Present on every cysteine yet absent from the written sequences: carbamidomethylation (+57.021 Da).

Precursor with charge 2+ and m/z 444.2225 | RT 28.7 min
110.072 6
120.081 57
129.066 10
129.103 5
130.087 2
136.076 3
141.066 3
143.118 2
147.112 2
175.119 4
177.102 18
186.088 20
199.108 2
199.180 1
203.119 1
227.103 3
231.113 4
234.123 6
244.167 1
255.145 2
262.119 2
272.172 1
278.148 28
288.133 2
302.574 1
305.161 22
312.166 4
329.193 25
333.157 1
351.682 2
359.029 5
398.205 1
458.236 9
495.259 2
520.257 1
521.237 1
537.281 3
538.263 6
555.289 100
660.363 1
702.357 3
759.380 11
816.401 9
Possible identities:
1. AGGFPEGPR (0.99)
Modified residues: none
Chemical formula: C39H58N12O12
Error: +0.8 ppm
Explained intensity: 83%
Measured neutral mass: 886.430 Da
Identified fragments:
mz,ion
175.119,y1
272.172,y2
329.193,y3
458.236,y4
555.289,y5
278.148,y5^2
702.357,y6
351.682,y6^2
759.380,y7
816.401,y8
129.066,b2
186.088,b3
333.157,b4
255.145,y2-NH3
312.166,y3-NH3
537.281,y5-H2O
538.263,y5-NH3
305.161,a4
199.108,int PE-CO
227.103,int PE
262.119,int GGF
120.081,imm(F)

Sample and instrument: The sample under study is from Tenebrio molitor. Sample conditions: material: ovary; time: 1 days post-eclosion. The peptides come from proteins digested with trypsin. MS/MS on Q Exactive HF, fragmentation by HCD.